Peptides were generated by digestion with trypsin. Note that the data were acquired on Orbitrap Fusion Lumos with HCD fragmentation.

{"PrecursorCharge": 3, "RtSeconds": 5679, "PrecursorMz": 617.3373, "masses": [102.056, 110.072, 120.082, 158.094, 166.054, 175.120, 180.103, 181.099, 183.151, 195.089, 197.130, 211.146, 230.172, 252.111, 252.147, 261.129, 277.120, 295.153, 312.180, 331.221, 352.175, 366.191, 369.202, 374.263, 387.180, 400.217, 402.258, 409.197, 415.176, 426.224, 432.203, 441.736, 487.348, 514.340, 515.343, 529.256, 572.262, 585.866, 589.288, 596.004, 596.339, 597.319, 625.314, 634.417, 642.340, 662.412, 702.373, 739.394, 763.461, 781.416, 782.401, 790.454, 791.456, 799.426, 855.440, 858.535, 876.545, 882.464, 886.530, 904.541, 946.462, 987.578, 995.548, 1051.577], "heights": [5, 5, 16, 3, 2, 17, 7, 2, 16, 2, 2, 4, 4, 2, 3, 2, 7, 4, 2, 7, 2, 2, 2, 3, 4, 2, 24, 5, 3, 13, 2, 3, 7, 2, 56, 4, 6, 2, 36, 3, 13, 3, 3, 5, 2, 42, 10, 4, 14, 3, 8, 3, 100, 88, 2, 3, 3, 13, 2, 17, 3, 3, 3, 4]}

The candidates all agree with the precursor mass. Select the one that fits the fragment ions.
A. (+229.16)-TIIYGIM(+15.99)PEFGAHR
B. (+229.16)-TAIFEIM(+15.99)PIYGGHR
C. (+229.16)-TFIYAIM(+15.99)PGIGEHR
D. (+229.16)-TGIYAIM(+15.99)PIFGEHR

Answer: B

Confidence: 0.99
Marked peaks: {"y1": 175.12, "y2": 312.18, "y3": 369.20, "y4": 426.22, "y5": 589.29, "y6": 702.37, "y7": 799.43, "y7++": 400.22, "y8": 946.46, "b1": 331.22, "b2": 402.26, "b3": 515.34, "b4": 662.41, "b5": 791.46, "b6": 904.54, "b7": 1051.58, "y1-NH3": 158.09, "y2-NH3": 295.15, "y3-NH3": 352.18, "y4-NH3": 409.20, "y5-NH3": 572.26, "y7-NH3": 782.40, "y8-CH4SO": 882.46, "y9-CH4SO": 995.55, "b6-H2O": 886.53, "b7-CH4SO": 987.58, "a2": 374.26, "a3": 487.35, "a4": 634.42, "a5": 763.46, "a6": 876.55, "prec-CH4SO+++": 596.00, "internal PI-CO": 183.15, "internal GH": 195.09, "internal PI": 211.15, "internal GGH": 252.11, "internal IM(+15.99)": 261.13, "internal FE": 277.12, "internal YGGH": 415.18, "internal PIYGGH": 625.31, "E immonium": 102.06, "H immonium": 110.07, "F immonium": 120.08, "tag ion": 230.17}